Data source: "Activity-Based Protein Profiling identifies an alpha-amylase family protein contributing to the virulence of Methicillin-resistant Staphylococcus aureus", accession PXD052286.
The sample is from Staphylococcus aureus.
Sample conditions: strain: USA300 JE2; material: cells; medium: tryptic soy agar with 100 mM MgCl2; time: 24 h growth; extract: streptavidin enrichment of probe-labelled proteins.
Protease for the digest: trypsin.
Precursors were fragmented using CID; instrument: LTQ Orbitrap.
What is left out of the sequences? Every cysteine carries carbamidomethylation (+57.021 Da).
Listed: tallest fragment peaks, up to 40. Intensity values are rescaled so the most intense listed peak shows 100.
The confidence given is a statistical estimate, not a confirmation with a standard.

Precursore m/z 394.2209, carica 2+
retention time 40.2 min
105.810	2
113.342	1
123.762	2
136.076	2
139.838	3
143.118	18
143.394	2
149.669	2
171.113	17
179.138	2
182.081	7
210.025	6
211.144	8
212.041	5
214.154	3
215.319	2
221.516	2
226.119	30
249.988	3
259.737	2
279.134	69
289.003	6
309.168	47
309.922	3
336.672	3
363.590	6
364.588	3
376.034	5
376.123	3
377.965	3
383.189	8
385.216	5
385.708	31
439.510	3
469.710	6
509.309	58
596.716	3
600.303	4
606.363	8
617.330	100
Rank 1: GLPQLPY
Estimated probability: 55%
Competing matches: -
Matched peaks:
105.810	2 <none>
113.342	1 <none>
123.762	2 <none>
136.076	2 <immonium Y>
139.838	3 <none>
143.118	18 <a(2)>
143.394	2 <none>
149.669	2 <none>
171.113	17 <b(2)>
179.138	2 <none>
182.081	7 <y(1)>
210.025	6 <none>
211.144	8 <LP internal>
212.041	5 <none>
214.154	3 <none>
215.319	2 <none>
221.516	2 <none>
226.119	30 <PQ internal>
249.988	3 <none>
259.737	2 <none>
279.134	69 <y(2)>
289.003	6 <none>
309.168	47 <none>
309.922	3 <none>
336.672	3 <none>
363.590	6 <none>
364.588	3 <none>
376.034	5 <none>
376.123	3 <none>
377.965	3 <none>
383.189	8 <none>
385.216	5 <prec-H2O++>
385.708	31 <prec-NH3++>
439.510	3 <none>
469.710	6 <none>
509.309	58 <b(5)>
596.716	3 <none>
600.303	4 <y(5)-NH3>
606.363	8 <b(6)>
617.330	100 <y(5)>